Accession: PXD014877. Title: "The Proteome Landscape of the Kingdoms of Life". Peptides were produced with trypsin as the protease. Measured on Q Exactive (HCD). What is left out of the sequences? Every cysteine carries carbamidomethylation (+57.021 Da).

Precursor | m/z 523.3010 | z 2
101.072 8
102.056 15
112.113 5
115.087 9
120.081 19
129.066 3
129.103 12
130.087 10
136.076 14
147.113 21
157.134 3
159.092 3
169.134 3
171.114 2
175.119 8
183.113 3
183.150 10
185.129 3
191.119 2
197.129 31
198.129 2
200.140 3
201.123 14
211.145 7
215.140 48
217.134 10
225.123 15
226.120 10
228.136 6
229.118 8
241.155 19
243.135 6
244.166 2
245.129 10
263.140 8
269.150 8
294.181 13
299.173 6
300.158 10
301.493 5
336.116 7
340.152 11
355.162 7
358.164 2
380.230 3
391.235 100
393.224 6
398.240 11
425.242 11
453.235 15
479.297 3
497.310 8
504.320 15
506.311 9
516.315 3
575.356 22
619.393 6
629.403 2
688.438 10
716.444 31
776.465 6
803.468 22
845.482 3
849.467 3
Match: ELDLAIPFK
How sure: 0.99
Modifications: none
Molecular formula: C50H80N10O14
Monoisotopic mass: 1044.5855 Da
Error: +1.8 ppm
Protein's organism: Gallus gallus
Precursor neutral mass: 1044.587 Da
Specificity: one end was not made by the enzyme
Order taken from the database: E1-L2
Fragment matches: a1 at 102.056, immonium F at 120.081, y1-H2O at 129.103, y1-NH3 at 130.087, y1 at 147.113, LA-CO internal at 157.134, IP-CO internal at 183.150, LA internal at 185.129, LD-CO internal at 201.123, IP internal at 211.145, a2 at 215.140, PF-CO internal at 217.134, b2-H2O at 225.123, LD internal at 229.118, b2 at 243.135, PF internal at 245.129, y2 at 294.181, DLA internal at 300.158, b3-H2O at 340.152, b3 at 358.164, y3 at 391.235, b4-H2O at 453.235, y4 at 504.320, y5 at 575.356, y6 at 688.438, y7 at 803.468